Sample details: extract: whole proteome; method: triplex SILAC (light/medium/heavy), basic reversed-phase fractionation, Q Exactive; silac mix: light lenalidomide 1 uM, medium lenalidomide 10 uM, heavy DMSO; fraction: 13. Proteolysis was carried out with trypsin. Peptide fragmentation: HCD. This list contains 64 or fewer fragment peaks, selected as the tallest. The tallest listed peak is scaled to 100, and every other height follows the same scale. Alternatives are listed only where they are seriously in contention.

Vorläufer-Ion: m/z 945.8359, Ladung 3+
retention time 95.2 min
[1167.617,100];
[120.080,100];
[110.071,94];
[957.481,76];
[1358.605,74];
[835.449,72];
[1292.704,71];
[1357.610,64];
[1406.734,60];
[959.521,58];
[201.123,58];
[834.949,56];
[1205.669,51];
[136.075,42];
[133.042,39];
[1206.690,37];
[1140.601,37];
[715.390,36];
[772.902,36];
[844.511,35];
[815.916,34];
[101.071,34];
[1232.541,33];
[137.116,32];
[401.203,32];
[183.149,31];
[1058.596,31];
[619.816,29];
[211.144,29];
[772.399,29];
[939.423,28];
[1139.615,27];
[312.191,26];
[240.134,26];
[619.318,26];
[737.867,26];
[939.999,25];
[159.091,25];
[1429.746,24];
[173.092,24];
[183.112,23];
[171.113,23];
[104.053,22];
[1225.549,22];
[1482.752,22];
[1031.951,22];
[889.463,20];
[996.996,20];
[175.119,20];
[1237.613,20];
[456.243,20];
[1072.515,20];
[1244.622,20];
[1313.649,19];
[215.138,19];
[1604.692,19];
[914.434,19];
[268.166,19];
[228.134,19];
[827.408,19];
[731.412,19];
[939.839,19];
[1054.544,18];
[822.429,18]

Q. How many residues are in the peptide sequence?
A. 25 amino acid residues.

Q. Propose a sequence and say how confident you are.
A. VAC(+57.02)LLERDPIPAAHSFVDLLLC(+57.02)VAR
How sure: 99%

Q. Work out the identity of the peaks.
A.
- 110.07: Imm-H
- 120.08: Imm-F
- 133.04: Imm-C(cam)
- 171.11: b2
- 175.12: y1
- 183.15: PI-CO internal
- 211.14: PI internal
- 240.13: PAA internal
- 715.39: y12^2
- 731.41: y6
- 772.40: b14^2
- 772.90: b14^2 isotope
- 815.92: b15^2
- 834.95: y15^2
- 835.45: y15^2 isotope
- 844.51: y7
- 889.46: b16^2
- 939.84: precursor-H2O^3
- 940.00: y17^2
- 957.48: b8
- 959.52: y8
- 1054.54: b9
- 1058.60: y9
- 1139.62: a10
- 1167.62: b10
- 1205.67: y10
- 1237.61: b22-NH3^2
- 1292.70: y11
- 1406.73: b13
- 1429.75: y12

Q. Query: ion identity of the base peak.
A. m/z: 1167.617 | Ion: b10 | Description: the first 10 residues (VACLLERDPI), charge 1+

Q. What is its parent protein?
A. Integrator complex assembly factor BRAT1 (BRAT1, Q6PJG6), residues 244 to 268.

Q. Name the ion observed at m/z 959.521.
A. m/z 959.521: y8, the last 8 residues (DLLLCVAR), charge 1+.

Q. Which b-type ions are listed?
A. b2, b8, b9, b10, b13, b14, b15 and b16.